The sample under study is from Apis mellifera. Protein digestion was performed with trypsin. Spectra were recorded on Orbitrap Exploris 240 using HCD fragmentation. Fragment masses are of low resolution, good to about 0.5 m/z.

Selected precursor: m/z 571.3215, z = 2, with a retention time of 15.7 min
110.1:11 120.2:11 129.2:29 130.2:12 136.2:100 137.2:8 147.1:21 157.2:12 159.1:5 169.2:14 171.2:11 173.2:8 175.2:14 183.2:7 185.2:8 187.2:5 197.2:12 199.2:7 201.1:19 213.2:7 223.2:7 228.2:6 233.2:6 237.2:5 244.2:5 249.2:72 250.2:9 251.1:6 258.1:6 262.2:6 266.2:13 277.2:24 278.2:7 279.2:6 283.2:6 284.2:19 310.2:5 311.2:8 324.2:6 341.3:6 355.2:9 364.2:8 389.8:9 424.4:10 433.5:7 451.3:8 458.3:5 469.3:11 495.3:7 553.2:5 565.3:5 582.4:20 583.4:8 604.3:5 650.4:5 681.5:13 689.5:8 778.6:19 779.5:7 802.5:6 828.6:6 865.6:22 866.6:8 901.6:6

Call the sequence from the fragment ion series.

From precursor m/z 571.3215 and charge 2+, the neutral mass comes to 1140.628 Da.

The y series is read from the C-terminus and starts from water plus a proton (19.018):
y1 147.1: +128.1 = K/Q
y2 284.2: +137.1 = H
y3 355.2: +71.0 = A
y4 469.3: +114.1 = N
y5 582.4: +113.1 = L/I
y6 681.5: +99.1 = V
y7 778.6: +97.1 = P
y8 865.6: +87.0 = S
Step from the last y ion to MH+: 276.0 = maybe E + F, or E + M(+15.99), or L/I + Y; order not shown

b series read N-terminus first; origin at a proton (1.007):
b2 277.2: +276.2 = maybe E + F, or E + M(+15.99), or L/I + Y; order not shown
b3 364.2: +87.0 = S

So far the sequence reads [276.2 Da]SPVLNAH(K/Q), with masses in place of the unread parts. I and L are not distinguished.

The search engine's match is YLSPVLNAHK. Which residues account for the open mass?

YL weighs 276.147, for the gap of 276.2.
Total: 1140.629 Da calculated, 1140.628 Da from the precursor.

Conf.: 99%
Fragment ions:
immonium H	110.1
y1-H2O	129.2
y1	147.1
a2	249.2
y2-H2O	266.2
b2	277.2
y2	284.2
y6(2+)	341.3
y3	355.2
b3	364.2
y7(2+)	389.8
y8-H2O(2+)	424.4
y4-H2O	451.3
y4	469.3
y5-NH3	565.3
y5	582.4
y5 isotope	583.4
y6	681.5
y7	778.6
y7 isotope	779.5
y8	865.6
y8 isotope	866.6